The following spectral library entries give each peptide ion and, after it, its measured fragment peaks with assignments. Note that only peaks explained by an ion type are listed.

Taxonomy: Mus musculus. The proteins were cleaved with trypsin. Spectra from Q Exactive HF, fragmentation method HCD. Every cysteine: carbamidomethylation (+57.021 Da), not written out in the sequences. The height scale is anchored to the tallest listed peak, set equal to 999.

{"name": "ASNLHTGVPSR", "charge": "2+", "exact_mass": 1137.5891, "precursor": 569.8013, "peaks": [[86.097, 105, "immonium L/I"], [87.056, 457, "immonium N"], [110.072, 538, "immonium H"], [159.077, 78, "b2"], [175.120, 179, "y1"], [239.115, 83, "internal HT"], [251.150, 83, "internal LH"], [255.108, 95, "b3-H2O"], [273.120, 523, "b3"], [342.176, 128, "y3-NH3"], [359.207, 484, "y3"], [368.201, 386, "y7-H2O²⁺"], [377.204, 464, "y7²⁺"], [386.202, 99, "b4"], [424.742, 138, "y8-H2O²⁺"], [490.767, 112, "y9²⁺"], [495.265, 245, "a5"], [515.293, 602, "y5"], [523.259, 201, "b5"], [534.285, 174, "y10²⁺"], [560.801, 398, "precursor-H2O²⁺"], [561.295, 478, "precursor-NH3²⁺"], [616.342, 999, "y6"], [624.308, 74, "b6"], [663.324, 66, "b7-H2O"], [735.386, 176, "y7-H2O"], [736.379, 117, "y7-NH3"], [753.401, 875, "y7"], [780.392, 103, "b8"], [866.486, 103, "y8"]]}
Confidence: very high, 99%